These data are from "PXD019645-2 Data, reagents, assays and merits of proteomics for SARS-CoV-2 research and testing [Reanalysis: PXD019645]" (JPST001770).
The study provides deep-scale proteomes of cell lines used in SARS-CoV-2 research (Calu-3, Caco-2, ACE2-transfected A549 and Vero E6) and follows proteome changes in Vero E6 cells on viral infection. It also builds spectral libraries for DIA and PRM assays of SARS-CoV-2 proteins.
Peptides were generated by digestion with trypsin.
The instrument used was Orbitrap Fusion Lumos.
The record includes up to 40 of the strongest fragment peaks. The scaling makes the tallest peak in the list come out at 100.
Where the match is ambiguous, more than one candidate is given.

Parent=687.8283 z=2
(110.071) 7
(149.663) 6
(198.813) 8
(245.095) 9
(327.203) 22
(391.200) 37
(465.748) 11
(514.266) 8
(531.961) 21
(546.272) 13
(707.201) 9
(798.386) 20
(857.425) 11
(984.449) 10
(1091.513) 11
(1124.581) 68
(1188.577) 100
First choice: GEPPHSELHPM[Oxidation]K [90%]
PTMs: oxidation on M11; Molecular formula: C59H91N17O19S; Calculated monoisotopic mass: 1373.6398 Da; Cleavages seen: 4 of 11; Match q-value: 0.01; Precursor neutral mass: 1373.642 Da
Peak labels: imm. H 110.07 | internal PM[Oxidation] 245.10 | y3-CH4SO+ 327.20 | y3+ 391.20 | y9-CH4SO++ 514.27 | y9++ 546.27 | y7+ 857.43 | b9+ 984.45 | y9+ 1091.51 | y10-CH4SO+ 1124.58 | y10+ 1188.58